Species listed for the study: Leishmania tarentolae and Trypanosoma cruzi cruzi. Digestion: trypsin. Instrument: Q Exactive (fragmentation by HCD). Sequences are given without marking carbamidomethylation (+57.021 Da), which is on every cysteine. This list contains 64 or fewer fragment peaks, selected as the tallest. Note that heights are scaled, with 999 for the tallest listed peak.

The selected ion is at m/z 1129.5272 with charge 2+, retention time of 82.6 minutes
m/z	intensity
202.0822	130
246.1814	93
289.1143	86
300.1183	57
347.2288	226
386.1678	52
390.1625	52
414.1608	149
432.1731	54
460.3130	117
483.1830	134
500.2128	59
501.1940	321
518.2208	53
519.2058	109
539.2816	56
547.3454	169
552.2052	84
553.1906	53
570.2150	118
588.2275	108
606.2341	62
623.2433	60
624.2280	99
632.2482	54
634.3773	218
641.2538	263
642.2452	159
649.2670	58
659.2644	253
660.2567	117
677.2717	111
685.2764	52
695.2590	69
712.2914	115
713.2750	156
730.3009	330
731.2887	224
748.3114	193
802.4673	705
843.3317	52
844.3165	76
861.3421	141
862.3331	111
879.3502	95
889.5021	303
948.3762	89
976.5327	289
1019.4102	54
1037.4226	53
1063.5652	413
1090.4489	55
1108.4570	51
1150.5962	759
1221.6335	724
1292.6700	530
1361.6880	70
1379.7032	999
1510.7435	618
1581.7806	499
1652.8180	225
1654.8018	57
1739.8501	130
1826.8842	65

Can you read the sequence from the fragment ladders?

Precursor record: m/z 1129.5272 | charge 2+ | neutral mass 2257.040 Da.

With water plus a proton (19.018) as the starting point, the y ladder from the C-terminus reads:
y2 246.1814: +227.1636 = a gap consistent with K + V
y3 347.2288: +101.0474 = T
y4 460.3130: +113.0842 = L/I
y5 547.3454: +87.0324 = S
y6 634.3773: +87.0319 = S
y8 802.4673: +168.0900 = a gap consistent with A + P
y9 889.5021: +87.0348 = S
y10 976.5327: +87.0306 = S
y11 1063.5652: +87.0325 = S
y12 1150.5962: +87.0310 = S
y13 1221.6335: +71.0373 = A
y14 1292.6700: +71.0365 = A
y15 1379.7032: +87.0332 = S
y16 1510.7435: +131.0403 = M
y17 1581.7806: +71.0371 = A
y18 1652.8180: +71.0374 = A
y19 1739.8501: +87.0321 = S
y20 1826.8842: +87.0341 = S
MH+ - last y ion: 431.16 = a gap, left open

Start at 1.007 (a proton) and follow the b series from the N-terminus:
b ion 432.1731: +431.1658 = a gap, left open
b ion 519.2058: +87.0327 = S
b ion 606.2341: +87.0283 = S
b ion 677.2717: +71.0376 = A
b ion 748.3114: +71.0397 = A
b ion 879.3502: +131.0388 = M
b ion 1037.4226: +158.0724 = a gap consistent with A + S, or G + T
b ion 1108.4570: +71.0344 = A

What the steps support is <431.1658>SSAAMSAASSSS<168.0900>SSLT<227.1636>; they leave the rest open. Read L as L or I.

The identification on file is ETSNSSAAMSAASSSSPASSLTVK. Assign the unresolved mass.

ETSN weighs 431.165, for the gap of 431.1658.
PA weighs 168.090, for the gap of 168.0900.
VK weighs 227.163, for the gap of 227.1636.
The peptide's calculated mass is 2257.038 Da.

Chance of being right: 0.99
Assigned peaks: y2 (246.1814), y3 (347.2288), y4 (460.3130), y5 (547.3454), y6 (634.3773), y8 (802.4673), y9 (889.5021), y10 (976.5327), y11 (1063.5652), y12 (1150.5962), y13 (1221.6335), y14 (1292.6700), y15 (1379.7032), y16 (1510.7435), y17 (1581.7806), y18 (1652.8180), y19 (1739.8501), y20 (1826.8842), b4 (432.1731), b5 (519.2058), b6 (606.2341), b7 (677.2717), b8 (748.3114), b9 (879.3502), b11 (1037.4226), b12 (1108.4570), y15-H2O (1361.6880), b3-H2O (300.1183), b4-H2O (414.1608), b5-H2O (501.1940), b6-H2O (588.2275), b7-H2O (659.2644), b8-H2O (730.3009), b8-NH3 (731.2887), b9-H2O (861.3421), b9-NH3 (862.3331), b10-H2O (948.3762), b11-H2O (1019.4102), b12-H2O (1090.4489), internal SN (202.0822), internal SNS (289.1143), internal TSNS (390.1625)